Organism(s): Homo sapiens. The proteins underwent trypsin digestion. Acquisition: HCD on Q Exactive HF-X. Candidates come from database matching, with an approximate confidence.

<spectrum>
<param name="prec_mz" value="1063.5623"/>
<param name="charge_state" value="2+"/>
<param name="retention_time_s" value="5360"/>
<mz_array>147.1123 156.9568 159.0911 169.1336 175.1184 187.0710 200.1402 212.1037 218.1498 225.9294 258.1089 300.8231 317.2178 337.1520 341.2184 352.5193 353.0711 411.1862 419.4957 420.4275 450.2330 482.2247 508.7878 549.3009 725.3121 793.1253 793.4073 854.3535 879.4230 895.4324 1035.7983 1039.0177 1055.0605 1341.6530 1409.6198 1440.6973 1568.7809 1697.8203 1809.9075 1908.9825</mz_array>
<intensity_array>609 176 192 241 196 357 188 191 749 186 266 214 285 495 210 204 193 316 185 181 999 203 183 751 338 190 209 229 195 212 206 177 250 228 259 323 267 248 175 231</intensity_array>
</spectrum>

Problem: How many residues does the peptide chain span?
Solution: The peptide is 19 residues long.

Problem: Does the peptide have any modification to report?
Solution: Affirmative: cyclisation to pyroglutamate on the N-terminus.

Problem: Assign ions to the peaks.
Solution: y1 147.1123; y2 218.1498; y3 317.2178; b4 411.1862; b5 482.2247; b7 725.3121; b8 854.3535; b12 1341.6530; b13 1440.6973; b14 1568.7809; b16 1809.9075; b17 1908.9825; y2-H2O 200.1402; p-NH3^2 1055.0605; int GEA 258.1089; int QLV 341.2184

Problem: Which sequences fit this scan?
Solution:
- (pyro)-QLGEANEEFALRVQQLVAK (prob. 99%)

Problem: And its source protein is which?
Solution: Lipid droplet-regulating VLDL assembly factor AUP1 (AUP1, Q9Y679), residues 232 to 250.

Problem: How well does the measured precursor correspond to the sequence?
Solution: Against the calculated m/z of 1063.5657, the error is -3.2 ppm.

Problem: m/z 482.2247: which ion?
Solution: The annotation at m/z 482.2247 is b5, which stands for the first 5 residues (QLGEA), charge 1+.